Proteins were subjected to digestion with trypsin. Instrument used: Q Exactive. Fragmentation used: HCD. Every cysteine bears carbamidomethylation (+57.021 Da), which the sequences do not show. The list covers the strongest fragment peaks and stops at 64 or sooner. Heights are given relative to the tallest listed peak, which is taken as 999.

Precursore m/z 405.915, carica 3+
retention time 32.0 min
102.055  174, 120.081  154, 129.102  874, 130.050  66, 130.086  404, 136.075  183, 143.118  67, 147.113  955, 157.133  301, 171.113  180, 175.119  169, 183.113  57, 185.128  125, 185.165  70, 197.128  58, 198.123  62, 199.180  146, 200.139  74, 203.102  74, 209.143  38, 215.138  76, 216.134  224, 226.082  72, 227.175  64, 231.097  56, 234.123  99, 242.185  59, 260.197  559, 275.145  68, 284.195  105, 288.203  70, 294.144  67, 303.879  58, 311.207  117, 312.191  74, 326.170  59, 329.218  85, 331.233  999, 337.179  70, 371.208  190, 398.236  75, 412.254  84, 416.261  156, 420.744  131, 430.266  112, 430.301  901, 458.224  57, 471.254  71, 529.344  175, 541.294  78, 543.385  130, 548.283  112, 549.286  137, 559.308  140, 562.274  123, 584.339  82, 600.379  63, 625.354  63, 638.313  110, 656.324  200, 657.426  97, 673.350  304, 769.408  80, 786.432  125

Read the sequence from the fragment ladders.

The precursor, m/z 405.915 with charge state 3+, has neutral mass 1214.723 Da.

y-ion ladder, read starting at the C-terminus, from H2O plus a proton (19.018):
y1 147.113: +128.095 = K
y2 260.197: +113.084 = L/I
y3 331.233: +71.036 = A
y4 430.301: +99.068 = V
y5 543.385: +113.084 = L/I
y6 657.426: +114.041 = N
Last y ion to MH+: 558.30 = a gap, left open

Take a proton (1.007) as the start and read the b series from the N-terminus:
b2 216.134: +215.127 = a mass that would fit K + S
b3 329.218: +113.084 = L/I
b4 430.266: +101.048 = T
b5 559.308: +129.042 = E
b6 673.350: +114.042 = N
b7 786.432: +113.082 = L/I

Combined: [215.127 Da]LTENLVALK. These steps give only the mass of each gap. L = Leu or Ile.

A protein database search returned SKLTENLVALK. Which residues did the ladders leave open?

215.127 = SK (calculated 215.127)
Peptide mass: 1214.723 Da (calculated).

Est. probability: 99%
Annotation:
102.055 → Imm-E
129.102 → y1-H2O
130.086 → y1-NH3
143.118 → internal VA-CO
147.113 → y1
157.133 → internal AL-CO
171.113 → internal VA
185.128 → internal AL
197.128 → internal LT-H2O
198.123 → b2-H2O
203.102 → internal TE-CO
215.138 → internal LT
216.134 → b2
231.097 → internal TE
242.185 → y2-H2O
260.197 → y2
284.195 → internal LVA
311.207 → b3-H2O
312.191 → b3-NH3
329.218 → b3
331.233 → y3
337.179 → b6²⁺
412.254 → b4-H2O
430.266 → b4
430.301 → y4
458.224 → internal LTEN
541.294 → b5-H2O
543.385 → y5
559.308 → b5
656.324 → b6-NH3
657.426 → y6
673.350 → b6
769.408 → b7-NH3
786.432 → b7